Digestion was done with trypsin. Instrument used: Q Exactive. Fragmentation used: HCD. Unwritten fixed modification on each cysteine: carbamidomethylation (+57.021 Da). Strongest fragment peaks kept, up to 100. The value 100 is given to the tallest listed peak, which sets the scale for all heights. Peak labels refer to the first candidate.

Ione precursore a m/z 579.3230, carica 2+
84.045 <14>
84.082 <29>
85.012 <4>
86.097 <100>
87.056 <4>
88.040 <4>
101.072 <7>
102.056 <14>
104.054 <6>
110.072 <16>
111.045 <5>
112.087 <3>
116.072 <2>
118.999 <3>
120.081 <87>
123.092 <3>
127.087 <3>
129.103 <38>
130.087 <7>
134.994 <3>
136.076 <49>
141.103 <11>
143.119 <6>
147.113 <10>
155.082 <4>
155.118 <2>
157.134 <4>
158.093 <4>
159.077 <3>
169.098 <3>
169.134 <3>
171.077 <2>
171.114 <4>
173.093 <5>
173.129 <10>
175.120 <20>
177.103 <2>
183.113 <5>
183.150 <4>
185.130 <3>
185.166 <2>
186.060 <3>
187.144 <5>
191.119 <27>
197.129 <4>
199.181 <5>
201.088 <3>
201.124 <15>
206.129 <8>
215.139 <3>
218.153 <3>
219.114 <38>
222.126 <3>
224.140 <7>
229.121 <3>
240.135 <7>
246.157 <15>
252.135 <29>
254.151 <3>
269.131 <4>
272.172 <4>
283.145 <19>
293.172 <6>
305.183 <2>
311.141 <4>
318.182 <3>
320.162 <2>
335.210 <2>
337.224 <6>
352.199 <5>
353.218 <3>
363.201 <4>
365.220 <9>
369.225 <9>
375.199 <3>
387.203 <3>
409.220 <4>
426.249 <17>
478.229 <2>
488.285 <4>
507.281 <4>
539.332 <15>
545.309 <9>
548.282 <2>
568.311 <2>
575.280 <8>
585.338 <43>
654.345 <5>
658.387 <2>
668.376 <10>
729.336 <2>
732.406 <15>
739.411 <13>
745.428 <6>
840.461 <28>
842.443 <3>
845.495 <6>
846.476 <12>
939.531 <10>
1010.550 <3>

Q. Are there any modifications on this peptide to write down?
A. No, none to report.

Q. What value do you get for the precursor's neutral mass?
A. Multiplying (m/z − 1.00728) by 2 gives a neutral mass of 1156.631 Da.

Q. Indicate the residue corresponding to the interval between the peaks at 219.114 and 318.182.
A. A gap of 99.068 fits valine (V), residue mass 99.068.

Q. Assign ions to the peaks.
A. 86.097 (immonium L/I), 120.081 (immonium F), 219.114 (b2), 252.135 (internal-GPP), 840.461 (y8), 191.119 (a2), 175.120 (y1), 426.249 (y4), 201.124 (internal-VT), 539.332 (y5), 84.045 (immonium E-H2O), 102.056 (immonium E), 739.411 (y7), 939.531 (y9), 668.376 (y6), 173.129 (internal-VT-CO), 369.225 (y3), 365.220 (internal-LGPP), 143.119 (internal-AV-CO), 352.199 (y3-NH3), 173.093 (internal-TA), 183.113 (internal-VT-H2O), 171.114 (internal-AV), 409.220 (y4-NH3), 272.172 (y2), 155.082 (internal-GP), 158.093 (y1-NH3), 112.087 (immonium R-NH3), 201.088 (internal-AE), 318.182 (b3), 127.087 (internal-GP-CO)

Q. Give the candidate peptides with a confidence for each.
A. FAVTAELGPPR
ID confidence: almost certain
Runners-up: none
Probably co-isolated: FYTSLGIEAR, 2+, precursor 578.81. Ions: 246.157 (y2), 311.141 (b2), 375.199 (y3), 488.285 (y4), 545.309 (y5), 658.387 (y6), 745.428 (y7), 846.476 (y8)